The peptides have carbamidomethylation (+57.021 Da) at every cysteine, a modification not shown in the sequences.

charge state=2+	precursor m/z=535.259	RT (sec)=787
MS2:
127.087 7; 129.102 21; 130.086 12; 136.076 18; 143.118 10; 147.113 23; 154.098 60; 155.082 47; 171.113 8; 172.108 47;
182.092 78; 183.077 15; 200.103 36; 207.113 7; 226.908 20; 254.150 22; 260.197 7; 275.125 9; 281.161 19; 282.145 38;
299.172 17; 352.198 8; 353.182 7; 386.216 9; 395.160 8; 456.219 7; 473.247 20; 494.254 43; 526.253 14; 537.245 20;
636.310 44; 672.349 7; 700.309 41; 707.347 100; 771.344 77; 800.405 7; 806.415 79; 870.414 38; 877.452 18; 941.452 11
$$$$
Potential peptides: {"QAVAYRQM[+15.9949]S": "almost certain"}
Bond coverage: 5 of 8
Measured neutral mass: 1068.503 Da
Specificity: one end was not made by the enzyme
Order not shown by the fragments: R6-S9
Matched peaks:
537.245,y4
700.309,y5
771.344,y6
870.414,y7
941.452,y8
200.103,b2
299.172,b3
473.247,y4-CH4SO
636.310,y5-CH4SO
707.347,y6-CH4SO
806.415,y7-CH4SO
877.452,y8-CH4SO
182.092,b2-H2O
183.077,b2-NH3
281.161,b3-H2O
282.145,b3-NH3
352.198,b4-H2O
353.182,b4-NH3
672.349,b6-NH3
800.405,b7-NH3
172.108,a2
526.253,prec-H2O++
143.118,AV-CO internal
171.113,AV internal
136.076,immonium Y

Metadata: The peptides come from proteins digested with trypsin. How were the spectra acquired? On Orbitrap Exploris 480, using HCD.